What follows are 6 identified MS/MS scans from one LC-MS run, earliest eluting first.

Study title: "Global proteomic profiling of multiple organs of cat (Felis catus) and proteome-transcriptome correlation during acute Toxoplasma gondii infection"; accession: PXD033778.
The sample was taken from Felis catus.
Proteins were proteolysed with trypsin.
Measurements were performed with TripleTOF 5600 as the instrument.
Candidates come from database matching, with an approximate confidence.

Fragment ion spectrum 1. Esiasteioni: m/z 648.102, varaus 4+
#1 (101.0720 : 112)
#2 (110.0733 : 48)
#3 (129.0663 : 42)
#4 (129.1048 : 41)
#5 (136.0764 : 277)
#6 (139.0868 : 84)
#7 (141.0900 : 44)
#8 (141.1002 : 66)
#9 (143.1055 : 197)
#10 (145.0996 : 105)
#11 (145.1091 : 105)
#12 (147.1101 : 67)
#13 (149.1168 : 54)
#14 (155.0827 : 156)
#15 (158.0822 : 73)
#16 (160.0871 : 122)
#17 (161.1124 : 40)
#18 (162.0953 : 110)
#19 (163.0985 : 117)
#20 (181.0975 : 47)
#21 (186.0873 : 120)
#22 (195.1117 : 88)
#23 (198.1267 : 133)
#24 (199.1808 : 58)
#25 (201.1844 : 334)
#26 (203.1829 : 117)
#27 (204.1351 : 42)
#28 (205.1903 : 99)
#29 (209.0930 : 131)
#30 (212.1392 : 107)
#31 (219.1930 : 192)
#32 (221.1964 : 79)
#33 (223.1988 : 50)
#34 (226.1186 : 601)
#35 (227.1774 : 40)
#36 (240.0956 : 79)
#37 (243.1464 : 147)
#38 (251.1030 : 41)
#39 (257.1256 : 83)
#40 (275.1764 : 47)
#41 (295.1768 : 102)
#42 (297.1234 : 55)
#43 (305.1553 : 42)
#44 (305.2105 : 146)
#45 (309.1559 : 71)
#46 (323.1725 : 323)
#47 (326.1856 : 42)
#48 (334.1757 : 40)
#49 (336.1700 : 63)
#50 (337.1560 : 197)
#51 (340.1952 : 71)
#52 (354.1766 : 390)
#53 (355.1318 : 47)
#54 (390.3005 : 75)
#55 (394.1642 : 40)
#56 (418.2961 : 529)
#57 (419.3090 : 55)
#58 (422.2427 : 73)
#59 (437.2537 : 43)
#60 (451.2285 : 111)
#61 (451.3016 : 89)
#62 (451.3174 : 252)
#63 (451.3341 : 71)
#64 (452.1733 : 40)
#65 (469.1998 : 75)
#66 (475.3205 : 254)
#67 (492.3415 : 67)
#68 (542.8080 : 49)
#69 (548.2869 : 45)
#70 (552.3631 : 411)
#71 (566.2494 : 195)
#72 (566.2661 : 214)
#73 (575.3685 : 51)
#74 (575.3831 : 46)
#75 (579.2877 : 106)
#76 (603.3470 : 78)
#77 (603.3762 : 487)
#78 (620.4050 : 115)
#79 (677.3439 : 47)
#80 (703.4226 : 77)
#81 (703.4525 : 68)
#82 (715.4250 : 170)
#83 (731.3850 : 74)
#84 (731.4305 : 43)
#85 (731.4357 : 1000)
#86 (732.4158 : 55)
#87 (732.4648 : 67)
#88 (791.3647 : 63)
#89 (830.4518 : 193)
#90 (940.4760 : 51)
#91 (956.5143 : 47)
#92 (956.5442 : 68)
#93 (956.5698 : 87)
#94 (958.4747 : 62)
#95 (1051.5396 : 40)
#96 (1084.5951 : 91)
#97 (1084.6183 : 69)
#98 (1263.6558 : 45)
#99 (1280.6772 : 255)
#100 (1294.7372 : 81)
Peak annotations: immonium Q 101.0720, immonium Y 136.0764, internal PGA 226.1186, tag ion 305.2105, internal PPQ 323.1725, internal QQP 354.1766, a(1)+ 390.3005, b(1)+ 418.2961, internal PQQP 451.2285, y(1)+ 451.3174, internal PQQD 469.1998, b(2)+ 475.3205, y(2)+ 552.3631, a(3)+ 575.3831, internal PQQPGA 579.2877, b(3)+ 603.3762, y(3)+ 715.4250, b(4)+ 731.4357, y(4)+ 830.4518, b(6)+ 956.5442, b(7)+ 1084.5951, y(8)-NH3+ 1263.6558, y(8)+ 1280.6772
ID: [+304.2054]-IGQQPQQPGAPPQQDYTK[+304.2054] (confidence 0.99)
Theoretical neutral mass: 2588.3808 Da
Source protein: K Homology domain-containing protein (KHSRP, A0ABI8ASL3)
Species: Felis catus

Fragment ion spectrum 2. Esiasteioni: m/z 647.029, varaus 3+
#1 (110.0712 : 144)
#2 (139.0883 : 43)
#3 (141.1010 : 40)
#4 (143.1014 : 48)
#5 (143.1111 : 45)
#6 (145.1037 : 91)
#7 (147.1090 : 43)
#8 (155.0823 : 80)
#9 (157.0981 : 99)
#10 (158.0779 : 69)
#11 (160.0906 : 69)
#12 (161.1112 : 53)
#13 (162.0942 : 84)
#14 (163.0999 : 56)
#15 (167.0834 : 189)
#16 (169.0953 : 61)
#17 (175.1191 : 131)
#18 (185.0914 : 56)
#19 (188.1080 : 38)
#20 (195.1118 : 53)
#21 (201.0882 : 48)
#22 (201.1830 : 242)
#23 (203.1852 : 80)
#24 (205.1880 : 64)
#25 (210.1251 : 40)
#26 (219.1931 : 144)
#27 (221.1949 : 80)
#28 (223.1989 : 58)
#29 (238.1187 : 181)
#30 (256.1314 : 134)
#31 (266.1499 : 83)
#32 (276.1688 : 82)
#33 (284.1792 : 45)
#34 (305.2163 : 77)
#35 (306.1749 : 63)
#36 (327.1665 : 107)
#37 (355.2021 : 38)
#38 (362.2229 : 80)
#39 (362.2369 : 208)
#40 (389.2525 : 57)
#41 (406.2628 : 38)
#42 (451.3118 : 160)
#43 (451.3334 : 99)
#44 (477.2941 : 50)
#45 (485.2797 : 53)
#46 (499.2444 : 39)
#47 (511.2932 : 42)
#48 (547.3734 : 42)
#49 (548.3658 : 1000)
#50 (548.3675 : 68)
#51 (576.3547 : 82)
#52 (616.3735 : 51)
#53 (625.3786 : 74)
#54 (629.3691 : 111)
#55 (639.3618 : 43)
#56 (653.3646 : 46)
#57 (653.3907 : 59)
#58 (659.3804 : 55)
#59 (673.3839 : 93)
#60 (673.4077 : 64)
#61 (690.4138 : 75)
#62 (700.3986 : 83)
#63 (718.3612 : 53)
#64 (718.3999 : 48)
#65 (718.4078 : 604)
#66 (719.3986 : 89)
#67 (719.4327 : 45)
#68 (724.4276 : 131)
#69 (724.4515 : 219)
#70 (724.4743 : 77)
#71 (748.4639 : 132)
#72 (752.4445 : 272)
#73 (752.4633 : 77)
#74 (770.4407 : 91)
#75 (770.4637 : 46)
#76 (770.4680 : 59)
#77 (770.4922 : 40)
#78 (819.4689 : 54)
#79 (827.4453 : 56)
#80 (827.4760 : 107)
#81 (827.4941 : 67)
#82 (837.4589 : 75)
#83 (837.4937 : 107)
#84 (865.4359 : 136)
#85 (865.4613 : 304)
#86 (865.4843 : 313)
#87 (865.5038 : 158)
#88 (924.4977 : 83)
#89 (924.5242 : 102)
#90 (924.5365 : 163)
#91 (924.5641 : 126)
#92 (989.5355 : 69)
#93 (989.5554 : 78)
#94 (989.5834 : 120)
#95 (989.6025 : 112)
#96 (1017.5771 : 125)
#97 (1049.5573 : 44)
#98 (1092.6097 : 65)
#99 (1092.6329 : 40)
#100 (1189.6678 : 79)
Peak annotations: b(1)+ 362.2369, y(1)+ 451.3118, y(2)+ 548.3675, b(5)-H2O+ 700.3986, b(5)+ 718.3999, y(4)+ 748.4639, y(5)+ 819.4689, b(6)+ 865.4613, b(8)+ 1049.5573
ID: [+304.2054]-GPSTAFPSAAAEPK[+304.2054] (confidence 0.90)
Theoretical neutral mass: 1938.0672 Da

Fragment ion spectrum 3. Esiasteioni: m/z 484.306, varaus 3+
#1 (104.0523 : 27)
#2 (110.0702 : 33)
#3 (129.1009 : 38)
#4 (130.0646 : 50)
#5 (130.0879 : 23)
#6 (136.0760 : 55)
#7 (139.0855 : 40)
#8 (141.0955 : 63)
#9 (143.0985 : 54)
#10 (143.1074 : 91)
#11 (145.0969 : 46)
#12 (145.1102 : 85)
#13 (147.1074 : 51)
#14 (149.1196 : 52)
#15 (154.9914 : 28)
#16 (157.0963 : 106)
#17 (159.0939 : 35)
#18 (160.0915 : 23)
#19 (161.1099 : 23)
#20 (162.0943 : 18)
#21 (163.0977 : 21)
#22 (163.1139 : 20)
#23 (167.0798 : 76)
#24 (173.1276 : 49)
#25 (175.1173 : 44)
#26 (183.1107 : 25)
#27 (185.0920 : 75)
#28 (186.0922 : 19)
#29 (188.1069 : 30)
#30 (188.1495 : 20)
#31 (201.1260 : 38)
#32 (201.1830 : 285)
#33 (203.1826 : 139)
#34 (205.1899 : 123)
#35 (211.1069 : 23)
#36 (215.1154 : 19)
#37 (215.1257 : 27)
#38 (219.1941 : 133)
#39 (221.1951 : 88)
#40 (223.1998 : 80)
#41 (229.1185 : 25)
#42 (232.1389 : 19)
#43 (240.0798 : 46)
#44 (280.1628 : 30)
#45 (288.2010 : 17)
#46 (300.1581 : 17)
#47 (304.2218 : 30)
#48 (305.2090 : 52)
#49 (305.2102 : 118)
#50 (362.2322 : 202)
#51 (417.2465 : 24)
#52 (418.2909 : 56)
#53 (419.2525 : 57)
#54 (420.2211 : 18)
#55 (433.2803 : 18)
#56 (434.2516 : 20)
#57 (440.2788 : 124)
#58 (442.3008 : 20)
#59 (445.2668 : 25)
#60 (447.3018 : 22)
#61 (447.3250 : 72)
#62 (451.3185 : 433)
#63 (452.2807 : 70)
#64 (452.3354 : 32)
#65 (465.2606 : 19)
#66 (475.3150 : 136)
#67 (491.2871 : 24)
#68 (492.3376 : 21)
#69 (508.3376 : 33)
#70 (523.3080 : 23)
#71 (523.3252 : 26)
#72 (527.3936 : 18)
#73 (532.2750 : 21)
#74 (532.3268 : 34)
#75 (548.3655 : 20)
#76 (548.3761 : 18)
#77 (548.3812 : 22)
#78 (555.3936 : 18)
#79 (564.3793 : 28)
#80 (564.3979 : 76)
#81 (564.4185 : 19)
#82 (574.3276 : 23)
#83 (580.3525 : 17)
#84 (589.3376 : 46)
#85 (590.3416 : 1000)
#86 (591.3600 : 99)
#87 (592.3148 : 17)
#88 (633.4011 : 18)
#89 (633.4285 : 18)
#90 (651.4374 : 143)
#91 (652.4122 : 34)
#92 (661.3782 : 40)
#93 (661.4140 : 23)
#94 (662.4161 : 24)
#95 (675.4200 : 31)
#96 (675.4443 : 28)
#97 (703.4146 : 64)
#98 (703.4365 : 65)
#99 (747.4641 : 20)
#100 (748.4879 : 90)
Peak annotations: tag ion 305.2102, b(1)+ 362.2322, a(2)+ 447.3250, y(1)+ 451.3185, b(2)+ 475.3150, y(2)+ 564.3979, b(3)+ 590.3416, y(3)-H2O+ 633.4285, y(3)+ 651.4374, b(4)+ 703.4365, y(4)+ 748.4879
ID: [+304.2054]-GLDIPSIK[+304.2054] (confidence 0.99)
Theoretical neutral mass: 1449.9016 Da
Source protein: RNA helicase (DDX42, A0ABI7X8T2)
Species: Felis catus

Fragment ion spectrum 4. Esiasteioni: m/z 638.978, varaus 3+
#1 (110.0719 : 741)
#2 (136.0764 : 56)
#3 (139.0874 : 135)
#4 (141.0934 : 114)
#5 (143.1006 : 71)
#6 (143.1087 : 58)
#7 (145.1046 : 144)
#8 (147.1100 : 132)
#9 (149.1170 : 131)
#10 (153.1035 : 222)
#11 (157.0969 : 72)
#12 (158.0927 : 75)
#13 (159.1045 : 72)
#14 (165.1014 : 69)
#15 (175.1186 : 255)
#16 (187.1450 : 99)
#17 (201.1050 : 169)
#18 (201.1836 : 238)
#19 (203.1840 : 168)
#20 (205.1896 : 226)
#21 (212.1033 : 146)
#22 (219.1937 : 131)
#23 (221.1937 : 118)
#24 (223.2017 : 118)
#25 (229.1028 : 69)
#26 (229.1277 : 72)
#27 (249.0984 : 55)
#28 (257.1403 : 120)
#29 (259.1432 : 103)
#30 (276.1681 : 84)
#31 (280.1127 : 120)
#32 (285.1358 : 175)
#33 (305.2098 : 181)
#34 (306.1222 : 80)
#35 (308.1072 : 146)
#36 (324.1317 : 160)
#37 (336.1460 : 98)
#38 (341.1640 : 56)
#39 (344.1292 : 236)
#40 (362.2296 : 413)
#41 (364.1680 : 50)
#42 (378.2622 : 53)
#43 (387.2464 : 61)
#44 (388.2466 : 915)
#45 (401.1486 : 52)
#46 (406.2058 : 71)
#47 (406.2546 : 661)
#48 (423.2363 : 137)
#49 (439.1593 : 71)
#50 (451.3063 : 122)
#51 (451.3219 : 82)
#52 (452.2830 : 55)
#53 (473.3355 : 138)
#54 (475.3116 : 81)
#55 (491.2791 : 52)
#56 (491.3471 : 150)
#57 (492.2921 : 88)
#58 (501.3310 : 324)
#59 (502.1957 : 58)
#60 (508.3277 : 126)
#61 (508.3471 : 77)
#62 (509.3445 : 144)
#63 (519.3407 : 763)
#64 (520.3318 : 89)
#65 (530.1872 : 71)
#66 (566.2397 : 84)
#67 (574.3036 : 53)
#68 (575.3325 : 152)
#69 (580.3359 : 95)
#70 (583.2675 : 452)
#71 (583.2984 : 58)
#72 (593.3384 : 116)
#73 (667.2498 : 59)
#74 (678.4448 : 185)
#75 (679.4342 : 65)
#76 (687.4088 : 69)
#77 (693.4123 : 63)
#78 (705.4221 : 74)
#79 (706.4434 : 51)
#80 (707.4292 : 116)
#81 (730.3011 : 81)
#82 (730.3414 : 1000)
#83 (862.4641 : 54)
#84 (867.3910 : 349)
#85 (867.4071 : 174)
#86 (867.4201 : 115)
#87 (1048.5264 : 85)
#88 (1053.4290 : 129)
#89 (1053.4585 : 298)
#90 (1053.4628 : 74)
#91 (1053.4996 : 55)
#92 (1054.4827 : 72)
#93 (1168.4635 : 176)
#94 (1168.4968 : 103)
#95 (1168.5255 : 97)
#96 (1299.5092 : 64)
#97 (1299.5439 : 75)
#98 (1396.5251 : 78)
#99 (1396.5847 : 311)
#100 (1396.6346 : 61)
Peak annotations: immonium H 110.0719, y(1)-NH3+ 158.0927, y(1)+ 175.1186, y(2)-NH3+ 259.1432, y(2)+ 276.1681, internal GEH-H2O 306.1222, internal GEH 324.1317, internal PMD 344.1292, a(1)+ 378.2622, internal PMDG 401.1486, y(3)-NH3+ 406.2058, b(1)+ 406.2546, y(3)+ 423.2363, internal DGEH 439.1593, a(2)+ 491.3471, b(2)-H2O+ 501.3310, b(2)+ 519.3407, y(4)-NH3+ 566.2397, y(4)+ 583.2675, internal PMDGEH 667.2498, y(5)+ 730.3414, b(5)+ 862.4641, y(6)+ 867.3910, b(7)+ 1048.5264, y(8)+ 1053.4585, y(9)+ 1168.4968, y(10)+ 1299.5092, y(11)+ 1396.5847
ID: [+304.2054]-TIPMDGEHFC[+57.0215]FTR (confidence 0.99)
Theoretical neutral mass: 1913.9071 Da
Source protein: Aldehyde dehydrogenase domain-containing protein (ALDH1B1, A0ABI7WQ65)
Species: Felis catus

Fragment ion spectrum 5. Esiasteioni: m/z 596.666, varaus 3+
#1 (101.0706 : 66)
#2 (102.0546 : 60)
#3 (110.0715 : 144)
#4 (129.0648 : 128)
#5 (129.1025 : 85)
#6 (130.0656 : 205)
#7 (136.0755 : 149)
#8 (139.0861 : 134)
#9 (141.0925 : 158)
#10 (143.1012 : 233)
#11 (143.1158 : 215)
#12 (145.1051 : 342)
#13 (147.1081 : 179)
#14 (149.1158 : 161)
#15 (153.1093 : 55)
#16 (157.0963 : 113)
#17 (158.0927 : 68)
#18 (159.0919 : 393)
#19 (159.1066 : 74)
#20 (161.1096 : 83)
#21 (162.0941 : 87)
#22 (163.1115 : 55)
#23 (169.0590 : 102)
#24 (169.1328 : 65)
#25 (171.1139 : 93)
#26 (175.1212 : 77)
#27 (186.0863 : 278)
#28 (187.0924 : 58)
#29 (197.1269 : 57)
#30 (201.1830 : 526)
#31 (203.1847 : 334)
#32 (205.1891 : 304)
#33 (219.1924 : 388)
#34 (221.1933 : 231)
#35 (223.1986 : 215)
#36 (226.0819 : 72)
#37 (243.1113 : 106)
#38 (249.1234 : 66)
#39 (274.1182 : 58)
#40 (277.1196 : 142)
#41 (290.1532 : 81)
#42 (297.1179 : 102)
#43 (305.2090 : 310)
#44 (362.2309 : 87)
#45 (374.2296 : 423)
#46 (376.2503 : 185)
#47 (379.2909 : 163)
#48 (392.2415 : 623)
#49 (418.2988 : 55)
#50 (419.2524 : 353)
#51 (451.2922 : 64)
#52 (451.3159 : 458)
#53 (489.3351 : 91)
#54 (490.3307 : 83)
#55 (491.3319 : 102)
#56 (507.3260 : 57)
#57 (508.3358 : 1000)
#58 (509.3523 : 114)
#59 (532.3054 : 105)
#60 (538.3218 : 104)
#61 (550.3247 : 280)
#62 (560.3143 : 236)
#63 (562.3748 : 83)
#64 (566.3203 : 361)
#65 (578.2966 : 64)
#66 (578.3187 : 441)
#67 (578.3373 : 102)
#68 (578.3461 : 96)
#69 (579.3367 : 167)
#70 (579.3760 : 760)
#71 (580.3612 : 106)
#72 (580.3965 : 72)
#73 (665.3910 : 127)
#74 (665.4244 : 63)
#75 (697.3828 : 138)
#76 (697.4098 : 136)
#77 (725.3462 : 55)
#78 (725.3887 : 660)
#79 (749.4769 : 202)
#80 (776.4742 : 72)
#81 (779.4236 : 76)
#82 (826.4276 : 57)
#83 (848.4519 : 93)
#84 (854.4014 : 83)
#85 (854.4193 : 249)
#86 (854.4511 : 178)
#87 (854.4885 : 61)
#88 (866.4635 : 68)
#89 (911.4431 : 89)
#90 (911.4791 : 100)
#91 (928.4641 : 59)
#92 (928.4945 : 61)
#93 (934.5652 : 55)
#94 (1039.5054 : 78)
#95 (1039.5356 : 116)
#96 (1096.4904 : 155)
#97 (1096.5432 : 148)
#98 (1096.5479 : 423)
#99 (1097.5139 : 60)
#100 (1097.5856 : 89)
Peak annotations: immonium Q 101.0706, immonium E 102.0546, immonium W 159.0919, tag ion 305.2090, b(1)+ 392.2415, y(1)+ 451.3159, y(2)+ 508.3358, y(8)++ 532.3054, a(2)+ 550.3247, b(2)-H2O+ 560.3143, b(2)+ 578.3187, y(3)+ 579.3760, a(3)+ 697.3828, b(3)+ 725.3887, y(5)+ 749.4769, b(4)+ 854.4193, b(5)+ 911.4431, y(7)+ 934.5652, b(6)+ 1039.5054, b(7)+ 1096.5432
ID: [+304.2054]-SWFEGQGLAGK[+304.2054] (confidence 0.99)
Theoretical neutral mass: 1786.9827 Da
Source protein: UNC-45/Cro1/She4 central domain-containing protein (UNC45A, A0ABI7YBI6)
Species: Felis catus

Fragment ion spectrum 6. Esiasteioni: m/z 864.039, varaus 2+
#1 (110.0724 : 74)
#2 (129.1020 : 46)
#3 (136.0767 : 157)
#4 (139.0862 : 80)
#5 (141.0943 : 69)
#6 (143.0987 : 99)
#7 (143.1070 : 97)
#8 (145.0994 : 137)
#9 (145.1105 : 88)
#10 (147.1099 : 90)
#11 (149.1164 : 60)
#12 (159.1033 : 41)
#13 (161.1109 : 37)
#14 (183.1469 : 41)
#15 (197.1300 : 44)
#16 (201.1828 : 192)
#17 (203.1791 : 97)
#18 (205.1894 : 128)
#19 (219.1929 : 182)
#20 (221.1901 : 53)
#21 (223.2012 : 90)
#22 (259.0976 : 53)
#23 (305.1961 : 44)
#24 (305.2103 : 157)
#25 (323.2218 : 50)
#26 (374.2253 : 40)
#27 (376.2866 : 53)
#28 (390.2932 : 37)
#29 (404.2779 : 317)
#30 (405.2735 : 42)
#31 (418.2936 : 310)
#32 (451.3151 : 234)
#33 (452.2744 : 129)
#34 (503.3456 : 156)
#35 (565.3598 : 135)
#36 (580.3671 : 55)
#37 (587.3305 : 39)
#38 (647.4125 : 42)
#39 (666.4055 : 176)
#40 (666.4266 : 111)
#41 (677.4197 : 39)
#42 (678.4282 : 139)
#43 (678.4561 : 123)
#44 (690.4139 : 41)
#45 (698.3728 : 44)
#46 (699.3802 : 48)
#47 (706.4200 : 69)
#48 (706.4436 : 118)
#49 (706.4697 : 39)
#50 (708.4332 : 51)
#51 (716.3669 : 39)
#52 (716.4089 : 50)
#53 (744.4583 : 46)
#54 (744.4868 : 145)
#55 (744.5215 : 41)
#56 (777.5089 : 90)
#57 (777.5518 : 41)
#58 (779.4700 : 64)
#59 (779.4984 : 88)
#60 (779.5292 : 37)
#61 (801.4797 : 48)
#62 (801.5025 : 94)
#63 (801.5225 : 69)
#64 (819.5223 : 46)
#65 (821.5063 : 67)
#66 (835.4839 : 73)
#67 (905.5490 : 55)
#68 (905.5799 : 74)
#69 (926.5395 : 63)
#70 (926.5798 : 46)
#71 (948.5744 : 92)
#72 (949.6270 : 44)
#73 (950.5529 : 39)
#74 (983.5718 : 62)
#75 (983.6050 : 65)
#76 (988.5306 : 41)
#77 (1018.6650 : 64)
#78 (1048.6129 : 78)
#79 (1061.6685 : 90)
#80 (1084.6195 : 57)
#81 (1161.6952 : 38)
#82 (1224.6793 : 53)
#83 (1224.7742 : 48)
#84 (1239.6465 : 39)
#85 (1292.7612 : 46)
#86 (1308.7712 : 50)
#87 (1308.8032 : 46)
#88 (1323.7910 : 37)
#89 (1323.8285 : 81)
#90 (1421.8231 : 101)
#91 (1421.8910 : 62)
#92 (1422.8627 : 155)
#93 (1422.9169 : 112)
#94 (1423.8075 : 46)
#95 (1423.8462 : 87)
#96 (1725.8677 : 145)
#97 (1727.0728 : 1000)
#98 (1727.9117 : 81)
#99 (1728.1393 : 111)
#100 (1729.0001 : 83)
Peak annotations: immonium Y 136.0767, tag ion 305.2103, a(1)+ 376.2866, b(1)+ 404.2779, y(1)+ 451.3151, b(2)+ 503.3456, b(3)+ 666.4055, y(4)+ 744.4868, b(4)+ 779.4984, y(5)+ 801.5225, y(6)+ 948.5744, b(6)+ 983.5718, y(7)+ 1061.6685, y(9)+ 1323.7910
ID: [+304.2054]-VVYIFGPPVK[+304.2054] (confidence 0.99)
Theoretical neutral mass: 1726.0643 Da
Source protein: GMP synthase (glutamine-hydrolyzing) (GMPS, A0ABI7WN16)
Species: Felis catus